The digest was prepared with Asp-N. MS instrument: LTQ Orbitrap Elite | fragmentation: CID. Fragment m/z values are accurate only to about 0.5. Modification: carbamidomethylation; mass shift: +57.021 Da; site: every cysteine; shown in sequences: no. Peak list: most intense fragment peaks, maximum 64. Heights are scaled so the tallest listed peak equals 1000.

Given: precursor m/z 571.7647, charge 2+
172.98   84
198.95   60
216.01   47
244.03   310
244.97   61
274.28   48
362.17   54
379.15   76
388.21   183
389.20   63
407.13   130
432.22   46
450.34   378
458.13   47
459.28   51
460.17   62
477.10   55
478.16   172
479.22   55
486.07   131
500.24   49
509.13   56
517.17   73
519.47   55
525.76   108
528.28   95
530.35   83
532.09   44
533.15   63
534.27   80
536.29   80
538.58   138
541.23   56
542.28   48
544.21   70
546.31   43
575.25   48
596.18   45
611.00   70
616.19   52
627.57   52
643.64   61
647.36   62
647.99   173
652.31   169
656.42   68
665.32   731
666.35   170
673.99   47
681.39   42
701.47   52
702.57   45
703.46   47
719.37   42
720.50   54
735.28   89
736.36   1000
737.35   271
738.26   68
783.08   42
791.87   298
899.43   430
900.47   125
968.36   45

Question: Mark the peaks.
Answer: 274.28 y2; 388.21 y3; 665.32 y5; 736.36 y6; 899.43 y7; 450.34 y7++; 486.07 y8++; 172.98 b2; 244.03 b3; 407.13 b4; 478.16 b5; 968.36 b9; 534.27 y4-NH3; 719.37 y6-NH3; 460.17 b5-H2O; 575.25 b6-NH3; 216.01 a3; 379.15 a4; 479.22 b5 isotope; 666.35 y5 isotope; 737.35 y6 isotope; 900.47 y7 isotope

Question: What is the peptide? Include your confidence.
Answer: DGAYANYNVR
Estimated probability: 0.99

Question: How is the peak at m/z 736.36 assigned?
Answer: m/z 736.36 is labelled y6, which refers to the last 6 residues (ANYNVR), charge 1+.

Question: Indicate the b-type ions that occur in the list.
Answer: b2, b3, b4, b5 and b9.

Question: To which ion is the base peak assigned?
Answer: mz=736.36; ion=y6; description=the last 6 residues (ANYNVR), charge 1+